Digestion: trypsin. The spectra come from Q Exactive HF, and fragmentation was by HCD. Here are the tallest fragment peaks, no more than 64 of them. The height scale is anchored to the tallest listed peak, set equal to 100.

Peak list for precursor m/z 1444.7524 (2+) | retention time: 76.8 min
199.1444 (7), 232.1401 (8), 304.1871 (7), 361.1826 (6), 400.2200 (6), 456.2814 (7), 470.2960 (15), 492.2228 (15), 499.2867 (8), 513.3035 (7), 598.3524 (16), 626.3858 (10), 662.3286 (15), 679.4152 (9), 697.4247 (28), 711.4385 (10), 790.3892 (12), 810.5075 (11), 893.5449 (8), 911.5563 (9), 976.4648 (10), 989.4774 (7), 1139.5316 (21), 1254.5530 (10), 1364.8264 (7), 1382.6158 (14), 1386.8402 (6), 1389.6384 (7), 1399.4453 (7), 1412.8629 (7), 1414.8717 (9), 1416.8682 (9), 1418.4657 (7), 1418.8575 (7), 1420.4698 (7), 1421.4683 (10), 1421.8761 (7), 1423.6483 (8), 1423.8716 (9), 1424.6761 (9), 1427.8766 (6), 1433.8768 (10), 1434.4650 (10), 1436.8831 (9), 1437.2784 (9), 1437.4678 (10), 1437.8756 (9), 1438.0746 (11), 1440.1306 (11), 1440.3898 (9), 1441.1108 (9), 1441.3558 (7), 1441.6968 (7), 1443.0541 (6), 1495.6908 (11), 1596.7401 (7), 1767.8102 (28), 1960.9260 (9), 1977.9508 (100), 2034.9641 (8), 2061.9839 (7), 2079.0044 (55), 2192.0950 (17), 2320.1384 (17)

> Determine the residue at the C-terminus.
Arginine [R].

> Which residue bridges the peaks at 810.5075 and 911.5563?
A residue mass of 101.0477, that of threonine (T), matches the observed gap of 101.0488.

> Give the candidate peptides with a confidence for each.
VVVTGLGAITPIGNTLQDYWQGLMEGR
Assignment confidence: high, 99%

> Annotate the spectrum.
199.1444: b2
232.1401: y2
361.1826: y3
456.2814: b5
492.2228: y4
626.3858: b7
662.3286: y6
679.4152: b8-H2O
697.4247: b8
790.3892: y7
810.5075: b9
893.5449: b10-H2O
911.5563: b10
976.4648: y8
989.4774: y17^2+
1139.5316: y9
1254.5530: y10
1382.6158: y11
1495.6908: y12
1596.7401: y13
1767.8102: y15
1960.9260: y17-NH3
1977.9508: y17
2061.9839: y18-NH3
2079.0044: y18
2192.0950: y19
2320.1384: y21

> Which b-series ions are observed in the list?
b2, b5, b7, b8, b9 and b10.